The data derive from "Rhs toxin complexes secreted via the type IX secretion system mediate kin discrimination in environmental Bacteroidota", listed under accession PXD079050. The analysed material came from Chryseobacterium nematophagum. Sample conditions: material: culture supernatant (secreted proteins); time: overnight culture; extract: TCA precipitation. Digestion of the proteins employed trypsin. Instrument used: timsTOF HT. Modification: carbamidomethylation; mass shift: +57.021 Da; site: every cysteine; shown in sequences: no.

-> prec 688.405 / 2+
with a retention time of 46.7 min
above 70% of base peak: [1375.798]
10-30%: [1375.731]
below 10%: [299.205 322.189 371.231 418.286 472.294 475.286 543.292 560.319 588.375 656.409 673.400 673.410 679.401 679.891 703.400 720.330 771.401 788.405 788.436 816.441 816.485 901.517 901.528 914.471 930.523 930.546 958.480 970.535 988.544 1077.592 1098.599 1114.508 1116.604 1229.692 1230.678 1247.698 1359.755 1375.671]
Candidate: KGIFNIDLSQIK 99%
Mods: none; Cleavages seen: 10 of 11; Measured neutral mass: 1374.795 Da; Order taken from the database: G2-I3
Annotation: 475.286 y4 | 588.375 y5 | 703.400 y6 | 816.485 y7 | 930.523 y8 | 1077.592 y9 | 1247.698 y11 | 299.205 b3 | 560.319 b5 | 673.400 b6 | 788.436 b7 | 901.517 b8 | 988.544 b9 | 1116.604 b10 | 1229.692 b11 | 371.231 y3-NH3 | 1230.678 y11-NH3 | 543.292 b5-NH3 | 771.401 b7-NH3 | 970.535 b9-H2O | 1098.599 b10-H2O | 679.401 precursor-H2O^2+ | 679.891 precursor-NH3^2+ | 1375.798 precursor